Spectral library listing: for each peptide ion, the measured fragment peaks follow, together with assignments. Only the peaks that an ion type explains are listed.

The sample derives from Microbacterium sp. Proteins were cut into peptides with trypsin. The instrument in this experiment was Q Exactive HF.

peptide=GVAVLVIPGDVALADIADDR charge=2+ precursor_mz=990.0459
```text
  143.118 : 4.5 VA-CO internal
  157.098 : 5.0 b2+
  171.112 : 5.6 VA internal
  175.119 : 11.2 y1+
  185.165 : 3.8 VL-CO internal
  213.160 : 7.3 VL internal
  228.134 : 20.5 b3+
  270.109 : 2.3 PGD internal
  270.181 : 7.3 VAV internal
  284.197 : 8.3 AVL internal
  290.146 : 15.3 y2+
  299.207 : 7.7 a4+
  312.228 : 3.4 VLV internal
  327.203 : 18.8 b4+
  383.265 : 8.6 VAVL internal
  412.292 : 10.6 a5+
  440.286 : 33.1 b5+
  476.211 : 1.2 y4+
  511.360 : 7.8 a6+
  539.355 : 21.0 b6+
  589.293 : 12.2 y5+
  624.444 : 2.0 a7+
  652.440 : 2.4 b7+
  704.323 : 1.1 y6+
  775.361 : 1.4 y7+
  888.443 : 1.2 y8+
  959.484 : 2.6 y9+
  1058.552 : 6.3 y10+
  1059.555 : 6.5 y10+ 13C
  1173.573 : 1.1 y11+
  1174.577 : 1.4 y11+ 13C
  1230.594 : 3.5 y12+
  1231.602 : 3.7 y12+ 13C
  1327.652 : 64.9 y13+
  1328.651 : 100.0 y13+ 13C
  1440.740 : 12.8 y14+
  1539.811 : 5.8 y15+
```
Certainty: confident, 99%

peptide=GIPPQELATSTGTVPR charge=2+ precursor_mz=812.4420
```text
  143.119 : 15.3 a2+
  171.113 : 14.3 b2+
  175.119 : 18.3 y1+
  195.113 : 13.8 PP internal
  226.119 : 50.8 PQ internal
  255.145 : 17.1 y2-NH3+
  272.172 : 45.9 y2+
  323.172 : 45.0 PPQ internal
  355.162 : 43.3 PQE internal
  452.216 : 44.4 PPQE internal
  565.302 : 18.3 PPQEL internal
  630.359 : 15.8 y6+
  717.389 : 23.4 y7+
  727.387 : 100.0 y14++
  818.436 : 62.0 y8+
  889.473 : 95.4 y9+
  1002.561 : 69.5 y10+
  1131.592 : 76.3 y11+
  1259.653 : 44.5 y12+
  1356.714 : 89.2 y13+
  1453.775 : 19.2 y14+
```
Certainty: confident, 99%